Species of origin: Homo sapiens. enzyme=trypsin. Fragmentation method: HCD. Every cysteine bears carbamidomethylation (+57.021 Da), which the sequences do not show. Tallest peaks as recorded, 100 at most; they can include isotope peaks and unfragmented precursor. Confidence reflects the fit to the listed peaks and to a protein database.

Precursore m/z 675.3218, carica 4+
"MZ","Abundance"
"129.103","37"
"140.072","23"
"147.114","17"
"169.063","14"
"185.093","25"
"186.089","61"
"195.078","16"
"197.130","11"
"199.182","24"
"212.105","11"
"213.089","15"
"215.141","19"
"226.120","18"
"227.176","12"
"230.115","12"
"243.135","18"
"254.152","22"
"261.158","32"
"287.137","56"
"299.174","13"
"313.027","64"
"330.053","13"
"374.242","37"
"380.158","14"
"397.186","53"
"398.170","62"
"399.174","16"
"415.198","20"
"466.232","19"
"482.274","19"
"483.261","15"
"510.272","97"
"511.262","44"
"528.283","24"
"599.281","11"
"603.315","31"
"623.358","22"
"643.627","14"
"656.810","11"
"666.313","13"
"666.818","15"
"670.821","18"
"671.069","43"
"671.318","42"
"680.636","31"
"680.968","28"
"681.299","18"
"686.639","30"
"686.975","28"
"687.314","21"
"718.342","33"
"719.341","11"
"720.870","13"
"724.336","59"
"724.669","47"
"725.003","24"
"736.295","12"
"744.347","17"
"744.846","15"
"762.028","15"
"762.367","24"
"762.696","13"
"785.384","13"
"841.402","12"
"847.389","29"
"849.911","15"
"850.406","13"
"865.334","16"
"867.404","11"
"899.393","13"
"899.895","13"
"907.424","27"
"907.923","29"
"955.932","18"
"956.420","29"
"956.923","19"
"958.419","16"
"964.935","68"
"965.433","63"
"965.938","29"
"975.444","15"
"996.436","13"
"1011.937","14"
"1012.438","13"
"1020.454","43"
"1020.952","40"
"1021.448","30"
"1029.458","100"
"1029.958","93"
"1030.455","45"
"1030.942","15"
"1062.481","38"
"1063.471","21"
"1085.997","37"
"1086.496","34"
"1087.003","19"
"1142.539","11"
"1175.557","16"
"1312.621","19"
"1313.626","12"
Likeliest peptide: QTGQIIEDDQ(deam)EKHLSQEDNDLNK 99%
Precursor mass error: +8.0 ppm
Protein's organism: Homo sapiens
Residues whose order the peaks leave open: Q1-T2, N19-D20
Marked peaks: 147.114 y1, 261.158 y2, 374.242 y3, 603.315 y5, 718.342 y6, 847.389 y7, 975.444 y8, 1062.481 y9, 1175.557 y10, 1312.621 y11, 656.810 y11²⁺, 720.870 y12²⁺, 785.384 y13²⁺, 849.911 y14²⁺, 907.424 y15²⁺, 964.935 y16²⁺, 643.627 y16³⁺, 1029.458 y17²⁺, 686.639 y17³⁺, 1085.997 y18²⁺, 724.336 y18³⁺, 1142.539 y19²⁺, 762.028 y19³⁺, 230.115 b2, 287.137 b3, 415.198 b4, 528.283 b5, 762.367 b13²⁺, 129.103 y1-H2O, 958.419 y8-NH3, 841.402 y14-NH3²⁺, 955.932 y16-H2O²⁺, 956.420 y16-NH3²⁺, 1020.454 y17-H2O²⁺, 212.105 b2-H2O, 213.089 b2-NH3, 397.186 b4-H2O, 398.170 b4-NH3, 510.272 b5-H2O, 511.262 b5-NH3, 623.358 b6-H2O, 670.821 precursor-H2O⁴⁺, 671.069 precursor-NH3⁴⁺, 186.089 internal GQ, 199.182 internal II-CO, 215.141 internal IE-CO, 227.176 internal II, 243.135 internal IE, 299.174 internal GQI, 399.174 b4-NH3 isotope, 671.318 precursor-NH3⁴⁺ isotope, 686.975 y17³⁺ isotope, 687.314 y17³⁺ 2nd isotope, 719.341 y6 isotope, 724.669 y18³⁺ isotope, 725.003 y18³⁺ 2nd isotope, 850.406 y14²⁺ isotope, 907.923 y15²⁺ isotope, 956.923 y16-NH3²⁺ isotope, 965.433 y16²⁺ isotope, 965.938 y16²⁺ 2nd isotope, 1020.952 y17-H2O²⁺ isotope, 1021.448 y17-H2O²⁺ 2nd isotope, 1029.958 y17²⁺ isotope, 1030.455 y17²⁺ 2nd isotope, 1086.496 y18²⁺ isotope, 1087.003 y18²⁺ 2nd isotope, 1313.626 y11 isotope